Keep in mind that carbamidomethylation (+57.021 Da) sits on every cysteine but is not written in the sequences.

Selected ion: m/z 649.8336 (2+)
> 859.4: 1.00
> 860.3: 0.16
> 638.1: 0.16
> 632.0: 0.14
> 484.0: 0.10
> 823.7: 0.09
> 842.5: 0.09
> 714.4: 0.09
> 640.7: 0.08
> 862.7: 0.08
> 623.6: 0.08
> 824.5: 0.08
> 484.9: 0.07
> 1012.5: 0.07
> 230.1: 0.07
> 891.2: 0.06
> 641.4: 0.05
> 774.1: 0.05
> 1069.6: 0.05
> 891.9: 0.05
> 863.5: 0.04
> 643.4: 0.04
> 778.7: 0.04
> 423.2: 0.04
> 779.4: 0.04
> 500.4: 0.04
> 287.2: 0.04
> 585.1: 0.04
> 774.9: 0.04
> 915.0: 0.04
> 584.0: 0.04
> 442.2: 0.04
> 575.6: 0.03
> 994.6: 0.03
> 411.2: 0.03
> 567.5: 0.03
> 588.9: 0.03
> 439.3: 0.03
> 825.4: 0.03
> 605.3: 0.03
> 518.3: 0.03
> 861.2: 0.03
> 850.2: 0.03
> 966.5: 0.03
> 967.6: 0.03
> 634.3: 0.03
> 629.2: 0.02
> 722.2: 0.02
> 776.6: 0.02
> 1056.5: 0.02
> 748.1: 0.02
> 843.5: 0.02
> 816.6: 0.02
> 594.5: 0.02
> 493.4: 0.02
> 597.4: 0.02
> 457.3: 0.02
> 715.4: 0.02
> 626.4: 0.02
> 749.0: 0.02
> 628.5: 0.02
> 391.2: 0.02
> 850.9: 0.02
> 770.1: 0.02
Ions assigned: 230.1 = y2; 287.2 = y3; 643.4 = y6; 714.4 = y7; 842.5 = y8; 1056.5 = y10; 457.3 = b4; 1012.5 = b9; 1069.6 = b10; 439.3 = b4-H2O; 994.6 = b9-H2O; 715.4 = y7 13C; 843.5 = y8 13C
Rank 1: ELDVQAKDLGPN (almost certain)
Theoretical neutral mass: 1297.6514 Da; Intensity explained: 16%; Bonds covered: 6 of 11; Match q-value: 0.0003; Protein's organism: Homo sapiens; Specificity: one end was not made by the enzyme; Order not shown by the fragments: E1-L2, D3-V4, K7-L9, P11-N12

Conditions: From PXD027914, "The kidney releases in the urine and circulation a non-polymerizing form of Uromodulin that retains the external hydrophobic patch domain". Sample organism: Homo sapiens. Sample details: method: Orbitrap Fusion Lumos, chymotrypsin digest, CID. Proteolysis was carried out with chymotrypsin. Fragmentation was carried out by CID. The fragment scans are low resolution (about ±0.5 m/z).